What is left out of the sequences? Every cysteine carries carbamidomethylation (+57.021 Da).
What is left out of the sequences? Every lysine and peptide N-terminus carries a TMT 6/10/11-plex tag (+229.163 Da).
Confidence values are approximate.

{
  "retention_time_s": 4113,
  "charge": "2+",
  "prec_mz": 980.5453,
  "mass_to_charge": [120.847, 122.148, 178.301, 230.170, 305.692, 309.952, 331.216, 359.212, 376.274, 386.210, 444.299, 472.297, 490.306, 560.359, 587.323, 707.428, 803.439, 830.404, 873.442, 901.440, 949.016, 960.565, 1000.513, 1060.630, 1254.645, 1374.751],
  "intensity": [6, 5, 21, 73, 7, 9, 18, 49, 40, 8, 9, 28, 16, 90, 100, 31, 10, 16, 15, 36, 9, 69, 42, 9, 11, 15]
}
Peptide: ELN(+0.98)GGEAVPGVFPSK
Probability correct: 99%
Mods: deamidation on N3
Chemical formula: C83[13C]8H144N18[15N]2O27
Theoretical neutral mass: 1959.0719 Da
Matched intensity: 81%
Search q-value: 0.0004
Protein: RNA polymerase II subunit A C-terminal domain phosphatase (Ctdp1, Q7TSG2)
Location: 384-398
Species: Mus musculus
Stretches of unproven order: G4-E6, P9-V11, P13-S14
Peak identities:
376.274 → y1
560.359 → y3
707.428 → y4
960.565 → y7
359.212 → b1
472.297 → b2
587.323 → b3
830.404 → b6
901.440 → b7
1000.513 → b8
331.216 → a1
444.299 → a2
230.170 → intact tag

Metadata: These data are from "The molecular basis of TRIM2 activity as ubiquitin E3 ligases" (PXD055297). The study covers Homo sapiens and Mus musculus. Lysis, reduction/alkylation, SP3 trypsin digestion, TMT isobaric labelling, pooling, offline high pH reversed-phase fractionation; nanoLC C18 with DDA on Orbitrap Fusion Lumos, positive mode. The sample: method: TMT isobaric labelling, high pH reversed-phase fractionation, nanoLC-MS/MS DDA; fraction: fraction 11. Protease used: trypsin. Spectra were acquired by HCD fragmentation.